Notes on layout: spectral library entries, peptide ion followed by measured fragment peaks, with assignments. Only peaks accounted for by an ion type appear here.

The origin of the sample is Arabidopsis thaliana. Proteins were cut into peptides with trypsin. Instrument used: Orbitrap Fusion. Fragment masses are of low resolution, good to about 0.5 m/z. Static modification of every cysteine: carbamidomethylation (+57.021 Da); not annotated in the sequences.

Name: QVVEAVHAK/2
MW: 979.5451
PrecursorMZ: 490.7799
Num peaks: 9
129.1 993 y1-H2O
200.1 682 a2 or y2-H2O
218.2 266 y2
355.3 999 y3
525.4 602 y5
654.3 720 y6
655.4 372 y6 iso1
753.5 916 y7
754.5 527 y7 iso1
Estimated confidence: 0.98

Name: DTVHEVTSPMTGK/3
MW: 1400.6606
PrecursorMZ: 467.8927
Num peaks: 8
129.1 714 y1-H2O
147.1 434 y1
305.1 799 y3
436.3 453 y4
453.2 415 b4
533.3 999 y5
582.3 540 b5
681.4 436 b6
Estimated confidence: 0.99

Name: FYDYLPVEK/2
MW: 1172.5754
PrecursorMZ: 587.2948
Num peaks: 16
129.1 59 y1-H2O
136.0 457 imm Y
258.1 129 y2-H2O
276.2 182 y2
283.1 514 a2
311.1 81 b2
426.2 116 b3
454.4 76 y4-H2O
472.2 999 y4
473.3 200 y4 iso1
748.4 149 y6
749.6 81 y6 iso1
863.4 438 y7
864.5 182 y7 iso1
1026.6 127 y8
1027.5 83 b8
Estimated confidence: 0.99